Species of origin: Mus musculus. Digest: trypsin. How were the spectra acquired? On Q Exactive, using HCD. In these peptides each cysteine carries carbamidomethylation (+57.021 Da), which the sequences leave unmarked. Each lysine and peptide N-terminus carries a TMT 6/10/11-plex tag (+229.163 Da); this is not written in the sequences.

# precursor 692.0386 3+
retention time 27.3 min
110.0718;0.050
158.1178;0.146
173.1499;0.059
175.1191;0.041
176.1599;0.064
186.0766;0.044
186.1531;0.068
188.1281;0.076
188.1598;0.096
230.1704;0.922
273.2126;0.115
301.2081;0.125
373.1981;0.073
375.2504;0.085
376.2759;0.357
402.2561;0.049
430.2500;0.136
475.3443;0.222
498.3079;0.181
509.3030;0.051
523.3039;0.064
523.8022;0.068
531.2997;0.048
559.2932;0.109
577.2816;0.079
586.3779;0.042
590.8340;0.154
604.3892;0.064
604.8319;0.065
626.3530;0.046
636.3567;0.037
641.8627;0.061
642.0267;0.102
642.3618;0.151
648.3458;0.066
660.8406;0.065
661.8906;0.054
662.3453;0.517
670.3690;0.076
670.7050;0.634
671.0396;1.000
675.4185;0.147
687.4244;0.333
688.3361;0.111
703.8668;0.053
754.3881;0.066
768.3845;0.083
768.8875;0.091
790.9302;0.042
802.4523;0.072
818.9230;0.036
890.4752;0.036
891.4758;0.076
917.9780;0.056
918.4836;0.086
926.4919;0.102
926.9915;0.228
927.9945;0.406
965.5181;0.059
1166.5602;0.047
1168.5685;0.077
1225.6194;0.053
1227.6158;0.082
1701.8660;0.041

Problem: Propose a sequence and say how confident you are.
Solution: {"AEEEKYDM(ox)EVK": "99%"}

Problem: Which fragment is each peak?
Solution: intact tag at 230.17, a1 at 273.21, b1 at 301.21, y1 at 376.28, a2 at 402.26, b2 at 430.25, y2 at 475.34, b5(2+) at 523.30, b5(2+) isotope at 523.80, a3 at 531.30, b3 at 559.29, y3-H2O at 586.38, y3 at 604.39, b6(2+) at 604.83, internal KYD at 636.36, b7(2+) at 662.35, precursor-CH4SO(3+) at 670.71, precursor-CH4SO(3+) isotope at 671.04, y4-CH4SO at 687.42, b4 at 688.34, y5-CH4SO at 802.45, y6-CH4SO at 965.52

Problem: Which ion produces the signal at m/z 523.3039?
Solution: m/z 523.3039 = b5(2+); the first 5 residues (AEEEK), charge 2+.

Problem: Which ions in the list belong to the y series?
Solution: y1, y2 and y3.